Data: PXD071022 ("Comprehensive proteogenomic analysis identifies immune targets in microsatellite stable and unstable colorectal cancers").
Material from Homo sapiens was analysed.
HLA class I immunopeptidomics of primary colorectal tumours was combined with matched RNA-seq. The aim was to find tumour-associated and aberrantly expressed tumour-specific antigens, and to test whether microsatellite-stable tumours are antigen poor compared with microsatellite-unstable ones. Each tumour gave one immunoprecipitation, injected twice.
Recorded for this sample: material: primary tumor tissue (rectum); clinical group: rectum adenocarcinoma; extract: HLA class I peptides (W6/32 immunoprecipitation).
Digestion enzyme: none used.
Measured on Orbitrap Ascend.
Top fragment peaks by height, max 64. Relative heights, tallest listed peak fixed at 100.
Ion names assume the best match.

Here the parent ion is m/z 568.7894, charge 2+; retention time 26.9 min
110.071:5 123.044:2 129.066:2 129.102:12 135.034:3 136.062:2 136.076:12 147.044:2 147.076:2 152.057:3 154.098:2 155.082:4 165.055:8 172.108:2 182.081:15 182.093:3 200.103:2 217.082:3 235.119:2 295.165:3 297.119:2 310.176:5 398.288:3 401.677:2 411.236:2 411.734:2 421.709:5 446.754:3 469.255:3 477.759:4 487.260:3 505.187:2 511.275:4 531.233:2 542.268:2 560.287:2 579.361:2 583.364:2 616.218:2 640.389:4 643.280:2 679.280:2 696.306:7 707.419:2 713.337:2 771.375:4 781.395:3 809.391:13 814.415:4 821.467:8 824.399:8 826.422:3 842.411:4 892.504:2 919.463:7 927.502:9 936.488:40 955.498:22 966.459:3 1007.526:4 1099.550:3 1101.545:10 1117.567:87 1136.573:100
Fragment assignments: 136.08: Imm-Y, 182.08: y1, 217.08: a2, 295.17: y2, 421.71: b7²⁺, 446.75: y7²⁺, 511.28: y8²⁺, 643.28: b5, 771.38: b6, 814.42: a7, 824.40: b7-H2O, 842.41: b7, 892.50: y7, 927.50: a8, 955.50: b8, 1136.57: prec
Top candidate: DEQNRKALY
Confidence in the match: confident
Molecular formula: C48H77N15O17; Monoisotopic mass: 1135.5622 Da; Share of listed intensity explained: 41%; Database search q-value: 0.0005; From protein: Palmdelphin (PALMD, Q9NP74); Protein's organism: Homo sapiens